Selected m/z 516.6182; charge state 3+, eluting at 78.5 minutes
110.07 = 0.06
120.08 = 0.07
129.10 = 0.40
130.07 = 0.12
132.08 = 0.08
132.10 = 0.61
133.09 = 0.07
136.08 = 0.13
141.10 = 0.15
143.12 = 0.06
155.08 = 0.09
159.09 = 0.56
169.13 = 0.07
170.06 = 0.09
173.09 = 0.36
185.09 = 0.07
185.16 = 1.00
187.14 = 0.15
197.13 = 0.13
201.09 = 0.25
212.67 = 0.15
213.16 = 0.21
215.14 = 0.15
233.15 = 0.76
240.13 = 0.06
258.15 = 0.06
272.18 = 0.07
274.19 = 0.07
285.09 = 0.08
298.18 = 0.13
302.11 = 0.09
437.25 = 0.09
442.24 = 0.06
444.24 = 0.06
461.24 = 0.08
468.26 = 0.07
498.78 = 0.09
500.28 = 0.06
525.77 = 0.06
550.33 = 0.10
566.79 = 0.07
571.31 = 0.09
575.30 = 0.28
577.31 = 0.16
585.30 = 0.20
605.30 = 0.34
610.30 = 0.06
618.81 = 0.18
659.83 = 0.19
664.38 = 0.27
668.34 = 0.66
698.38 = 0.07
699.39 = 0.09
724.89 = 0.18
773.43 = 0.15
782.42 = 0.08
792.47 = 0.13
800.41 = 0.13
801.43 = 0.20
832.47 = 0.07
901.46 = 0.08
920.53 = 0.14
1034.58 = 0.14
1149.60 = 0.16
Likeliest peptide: VLWDNGAKNLYRV
Match probability: 99%
PTMs: none; Calculated mass: 1546.8256 Da; Error: +4.6 ppm; Intensity explained: 40%; Protein: E3 ubiquitin-protein ligase MIB1 (MIB1, Q86YT6); Protein positions: 195-207; Protein's organism: Homo sapiens; Order taken from the database: G6-A7, R12-V13
Peak assignments:
imm Y 136.08
imm W 159.09
a2 185.16
b2 213.16
y2 274.19
y3 437.25
y4 550.33
y10-NH3(2+) 566.79
y10(2+) 575.30
b5-H2O 610.30
y11-NH3(2+) 659.83
y5 664.38
y11(2+) 668.34
y12(2+) 724.89
y6 792.47
y8 920.53
y9 1034.58
y10 1149.60

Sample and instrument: Taxonomy: Homo sapiens. No digest: the peptides were measured without adding a protease. Fragment spectra were generated by HCD and measured on Q Exactive HF.